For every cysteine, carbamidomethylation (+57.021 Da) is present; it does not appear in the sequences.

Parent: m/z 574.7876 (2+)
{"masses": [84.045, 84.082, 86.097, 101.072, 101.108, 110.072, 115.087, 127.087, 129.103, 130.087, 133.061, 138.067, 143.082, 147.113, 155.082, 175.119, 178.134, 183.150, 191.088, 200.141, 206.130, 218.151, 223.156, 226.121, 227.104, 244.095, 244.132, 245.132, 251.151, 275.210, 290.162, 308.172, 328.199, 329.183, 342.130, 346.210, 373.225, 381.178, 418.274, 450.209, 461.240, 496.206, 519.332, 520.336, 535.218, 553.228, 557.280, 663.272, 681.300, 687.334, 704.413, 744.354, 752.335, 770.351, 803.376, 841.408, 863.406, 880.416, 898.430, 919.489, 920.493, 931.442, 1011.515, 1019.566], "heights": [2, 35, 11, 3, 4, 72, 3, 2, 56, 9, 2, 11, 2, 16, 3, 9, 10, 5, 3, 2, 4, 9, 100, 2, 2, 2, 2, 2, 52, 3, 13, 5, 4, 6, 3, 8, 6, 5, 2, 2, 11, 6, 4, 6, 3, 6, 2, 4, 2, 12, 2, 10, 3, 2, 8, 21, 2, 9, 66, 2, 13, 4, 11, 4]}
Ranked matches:
1. HIGPGPEDQAK, almost certain
Calculated mass: 1147.5622 Da | Mass error: -1.3 ppm | Matched intensity: 82% | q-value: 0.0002 | Protein: Glycine dehydrogenase (decarboxylating) (gcvP, A0ABY3ZBT4) | Location: 21-31 | Organism: Streptomyces rimosus | Measured neutral mass: 1147.561 Da | Order not shown by the fragments: P6-E7
Peak labels:
- 147.113: y1+
- 218.151: y2+
- 346.210: y3+
- 461.240: y4+
- 687.334: y6+
- 744.354: y7+
- 841.408: y8+
- 898.430: y9+
- 1011.515: y10+
- 251.151: b2+
- 308.172: b3+
- 803.376: b8+
- 129.103: y1-H2O+
- 130.087: y1-NH3+
- 200.141: y2-H2O+
- 328.199: y3-H2O+
- 329.183: y3-NH3+
- 880.416: y9-H2O+
- 290.162: b3-H2O+
- 223.156: a2+
- 127.087: GP-CO internal
- 155.082: GP internal
- 227.104: PE internal
- 244.095: DQ internal
- 342.130: PED internal
- 381.178: PGPE internal
- 496.206: PGPED internal
- 84.045: E-H2O immonium
- 84.082: K-NH3 immonium
- 86.097: L/I immonium
- 101.072: Q immonium
- 101.108: K immonium
- 110.072: H immonium

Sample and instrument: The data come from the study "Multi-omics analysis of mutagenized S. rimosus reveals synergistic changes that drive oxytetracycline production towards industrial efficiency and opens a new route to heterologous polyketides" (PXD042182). The sample was prepared from Streptomyces rimosus subsp. rimosus. The sample: material: cells. Digestion was done with trypsin. Data acquired on Q Exactive HF. Fragments with a clear isotope pattern were recalculated as singly charged ions.